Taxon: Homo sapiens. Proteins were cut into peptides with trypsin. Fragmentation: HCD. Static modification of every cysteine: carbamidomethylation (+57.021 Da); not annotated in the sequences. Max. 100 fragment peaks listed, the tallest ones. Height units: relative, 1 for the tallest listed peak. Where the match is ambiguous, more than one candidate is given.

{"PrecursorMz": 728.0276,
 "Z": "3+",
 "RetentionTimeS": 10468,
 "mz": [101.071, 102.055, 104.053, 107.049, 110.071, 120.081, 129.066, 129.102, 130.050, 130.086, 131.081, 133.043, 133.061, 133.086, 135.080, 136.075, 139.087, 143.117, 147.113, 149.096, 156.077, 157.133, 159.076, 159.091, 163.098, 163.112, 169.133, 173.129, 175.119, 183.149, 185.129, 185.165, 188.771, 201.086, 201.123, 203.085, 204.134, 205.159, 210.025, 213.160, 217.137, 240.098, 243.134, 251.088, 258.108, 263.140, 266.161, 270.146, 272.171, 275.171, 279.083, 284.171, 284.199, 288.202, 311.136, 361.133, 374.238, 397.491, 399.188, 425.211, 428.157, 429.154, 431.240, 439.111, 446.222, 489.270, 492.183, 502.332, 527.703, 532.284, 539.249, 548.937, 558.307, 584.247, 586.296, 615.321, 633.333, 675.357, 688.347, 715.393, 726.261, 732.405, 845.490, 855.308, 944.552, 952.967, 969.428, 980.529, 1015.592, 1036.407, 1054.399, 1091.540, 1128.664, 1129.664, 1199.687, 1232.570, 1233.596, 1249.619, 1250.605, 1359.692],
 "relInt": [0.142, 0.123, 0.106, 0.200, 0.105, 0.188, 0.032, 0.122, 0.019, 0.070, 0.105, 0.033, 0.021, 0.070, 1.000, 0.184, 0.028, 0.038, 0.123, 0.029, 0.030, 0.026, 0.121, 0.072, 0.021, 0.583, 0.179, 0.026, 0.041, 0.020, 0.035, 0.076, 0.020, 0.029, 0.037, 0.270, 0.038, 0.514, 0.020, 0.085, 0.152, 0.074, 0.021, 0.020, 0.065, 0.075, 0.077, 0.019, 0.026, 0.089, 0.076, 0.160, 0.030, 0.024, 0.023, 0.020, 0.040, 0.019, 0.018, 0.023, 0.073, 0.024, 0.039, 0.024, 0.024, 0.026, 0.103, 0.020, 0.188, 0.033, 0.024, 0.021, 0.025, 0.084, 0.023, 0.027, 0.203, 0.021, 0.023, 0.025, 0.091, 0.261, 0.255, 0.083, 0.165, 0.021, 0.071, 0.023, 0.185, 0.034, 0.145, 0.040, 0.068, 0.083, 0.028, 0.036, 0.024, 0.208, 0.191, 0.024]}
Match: M(ox)MCSSLEQALAVLVTTFHK
Conf.: 75%
Not ruled out: MM(ox)CSSLEQALAVLVTTFHK (20%)
Protein match: Protein S100-A2 (S100A2, P29034); Protein positions: 1-19; Species: Homo sapiens; Observed mass: 2181.061 Da
Ion assignments, taking the likeliest candidate: y1+ 147.113; y2+ 284.171; y3+ 431.240; y4+ 532.284; y5+ 633.333; y6+ 732.405; y7+ 845.490; y8+ 944.552; y9+ 1015.592; y10+ 1128.664; b2+ 279.083; b3+ 439.111; b6+ 726.261; b7+ 855.308; b9+ 1054.399; y1-H2O+ 129.102; y1-NH3+ 130.086; y2-H2O+ 266.161; y5-H2O+ 615.321; a2+ 251.088; p++ 1091.540; internal LAV 284.199; Imm-Q 101.071; Imm-E 102.055; Imm-M 104.053; Imm-H 110.071; Imm-F 120.081; Imm-C(cam) 133.043; y10+ isotope 1129.664